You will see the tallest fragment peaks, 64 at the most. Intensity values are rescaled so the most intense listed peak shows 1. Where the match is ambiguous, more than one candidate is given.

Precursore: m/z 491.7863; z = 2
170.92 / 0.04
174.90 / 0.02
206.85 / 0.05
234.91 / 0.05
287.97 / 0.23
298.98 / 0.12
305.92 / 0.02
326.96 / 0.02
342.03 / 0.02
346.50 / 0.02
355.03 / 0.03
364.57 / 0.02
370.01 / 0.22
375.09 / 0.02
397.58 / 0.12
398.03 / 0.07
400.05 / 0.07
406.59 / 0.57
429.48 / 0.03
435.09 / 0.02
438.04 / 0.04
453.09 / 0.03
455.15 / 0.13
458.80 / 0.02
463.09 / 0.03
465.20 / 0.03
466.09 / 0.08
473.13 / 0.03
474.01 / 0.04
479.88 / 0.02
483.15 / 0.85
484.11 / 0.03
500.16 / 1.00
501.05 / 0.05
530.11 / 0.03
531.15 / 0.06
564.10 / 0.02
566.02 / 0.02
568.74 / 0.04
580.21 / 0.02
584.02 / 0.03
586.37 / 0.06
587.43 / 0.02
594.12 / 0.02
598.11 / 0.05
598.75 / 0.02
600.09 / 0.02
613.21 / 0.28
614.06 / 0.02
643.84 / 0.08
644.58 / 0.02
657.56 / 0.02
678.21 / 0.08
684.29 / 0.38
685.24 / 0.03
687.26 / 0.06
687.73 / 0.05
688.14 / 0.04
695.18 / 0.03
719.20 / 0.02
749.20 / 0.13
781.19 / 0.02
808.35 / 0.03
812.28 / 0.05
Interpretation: GLQALPDIR (confidence 99%)
Modifications: none
Elemental formula: C43H75N13O13
Explained intensity: 60%
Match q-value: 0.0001
Precursor neutral mass: 981.558 Da
Order taken from the database: G1-L2
Assignments:
170.92 / 0.04 <b2+>
174.90 / 0.02 <y1+>
206.85 / 0.05 <none>
234.91 / 0.05 <none>
287.97 / 0.23 <y2+>
298.98 / 0.12 <b3+>
305.92 / 0.02 <none>
326.96 / 0.02 <none>
342.03 / 0.02 <none>
346.50 / 0.02 <none>
355.03 / 0.03 <none>
364.57 / 0.02 <none>
370.01 / 0.22 <b4+>
375.09 / 0.02 <none>
397.58 / 0.12 <y7-H2O++>
398.03 / 0.07 <none>
400.05 / 0.07 <none>
406.59 / 0.57 <y7++>
429.48 / 0.03 <none>
435.09 / 0.02 <none>
438.04 / 0.04 <none>
453.09 / 0.03 <none>
455.15 / 0.13 <a5+>
458.80 / 0.02 <none>
463.09 / 0.03 <none>
465.20 / 0.03 <b5-H2O+>
466.09 / 0.08 <b5-NH3+>
473.13 / 0.03 <none>
474.01 / 0.04 <none>
479.88 / 0.02 <none>
483.15 / 0.85 <none>
484.11 / 0.03 <none>
500.16 / 1.00 <y4+>
501.05 / 0.05 <y4+ iso1>
530.11 / 0.03 <none>
531.15 / 0.06 <none>
564.10 / 0.02 <none>
566.02 / 0.02 <none>
568.74 / 0.04 <none>
580.21 / 0.02 <b6+>
584.02 / 0.03 <none>
586.37 / 0.06 <none>
587.43 / 0.02 <none>
594.12 / 0.02 <none>
598.11 / 0.05 <none>
598.75 / 0.02 <none>
600.09 / 0.02 <none>
613.21 / 0.28 <y5+>
614.06 / 0.02 <y5+ iso1>
643.84 / 0.08 <none>
644.58 / 0.02 <none>
657.56 / 0.02 <none>
678.21 / 0.08 <b7-NH3+>
684.29 / 0.38 <y6+>
685.24 / 0.03 <y6+ iso1>
687.26 / 0.06 <none>
687.73 / 0.05 <none>
688.14 / 0.04 <none>
695.18 / 0.03 <b7+>
719.20 / 0.02 <none>
749.20 / 0.13 <none>
781.19 / 0.02 <none>
808.35 / 0.03 <b8+>
812.28 / 0.05 <y7+>

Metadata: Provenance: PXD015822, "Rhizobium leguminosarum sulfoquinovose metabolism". Taxon: Rhizobium cf. leguminosarum. Recorded for this sample: material: whole cell lysate; treatment: sulfoquinovose. Protein cleavage by trypsin. The mass spectrometer used was LTQ Orbitrap Elite, with CID as the fragmentation method. Fragment tolerance: 0.5 m/z.